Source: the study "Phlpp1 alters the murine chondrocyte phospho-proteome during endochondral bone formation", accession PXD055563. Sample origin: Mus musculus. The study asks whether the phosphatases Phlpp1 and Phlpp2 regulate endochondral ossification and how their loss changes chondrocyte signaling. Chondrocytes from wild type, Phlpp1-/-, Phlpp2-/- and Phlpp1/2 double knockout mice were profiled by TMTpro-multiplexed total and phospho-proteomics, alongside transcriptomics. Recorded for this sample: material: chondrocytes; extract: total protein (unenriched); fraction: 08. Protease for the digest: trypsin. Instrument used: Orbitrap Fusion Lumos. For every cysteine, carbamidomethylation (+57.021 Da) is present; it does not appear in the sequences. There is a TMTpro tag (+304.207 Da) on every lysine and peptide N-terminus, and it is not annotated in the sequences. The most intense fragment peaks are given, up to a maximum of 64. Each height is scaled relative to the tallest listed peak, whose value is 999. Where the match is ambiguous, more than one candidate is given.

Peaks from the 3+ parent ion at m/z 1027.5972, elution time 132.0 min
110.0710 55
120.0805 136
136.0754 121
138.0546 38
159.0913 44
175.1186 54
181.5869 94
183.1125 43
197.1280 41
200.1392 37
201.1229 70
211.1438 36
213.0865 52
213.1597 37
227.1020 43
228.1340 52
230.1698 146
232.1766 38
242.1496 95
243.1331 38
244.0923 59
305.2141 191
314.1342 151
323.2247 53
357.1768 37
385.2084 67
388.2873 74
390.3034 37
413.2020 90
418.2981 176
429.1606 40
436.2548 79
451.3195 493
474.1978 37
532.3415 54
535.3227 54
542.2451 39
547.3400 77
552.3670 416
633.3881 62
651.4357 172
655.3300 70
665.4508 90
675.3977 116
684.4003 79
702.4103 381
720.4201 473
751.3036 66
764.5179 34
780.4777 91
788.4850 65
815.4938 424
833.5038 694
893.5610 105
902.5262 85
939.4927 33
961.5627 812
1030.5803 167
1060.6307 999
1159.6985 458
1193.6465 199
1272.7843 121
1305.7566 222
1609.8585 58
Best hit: LNTSIQVVLLSATMPTDVLEVTK, probability 99%
Mods: only the fixed ones | Matched intensity: 74% | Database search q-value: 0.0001 | From protein: Eukaryotic initiation factor 4A-II (Eif4a2, P10630) | Location: 204-226 | Organism: Mus musculus | Measured neutral mass: 3079.770 Da | Order not fixed by the main ion series: L10-M14, P15-V18
Peak assignments: 451.3195: y1 | 552.3670: y2 | 651.4357: y3 | 780.4777: y4 | 893.5610: y5 | 1305.7566: y9 | 418.2981: b1 | 532.3415: b2 | 633.3881: b3 | 720.4201: b4 | 833.5038: b5 | 961.5627: b6 | 1060.6307: b7 | 1159.6985: b8 | 1272.7843: b9 | 702.4103: b4-H2O | 815.4938: b5-H2O | 390.3034: a1 | 183.1125: int(SI-H2O) | 200.1392: int(QV-CO) | 201.1229: int(SI) | 213.1597: int(VL) | 228.1340: int(QV) | 242.1496: int(IQ) | 243.1331: int(LE) | 314.1342: int(PTD) | 413.2020: int(PTDV) | 655.3300: int(PTDVLE) | 305.2141: cleaved tag
Likely also present: LEQLNQYPDFNNYLIFVLTK/3 at m/z 1027.57, with 547.3400: b2 | 665.4508: y3 | 675.3977: b3 | 764.5179: y4 | 788.4850: b4 | 902.5262: b5 | 1030.5803: b6 | 1193.6465: b7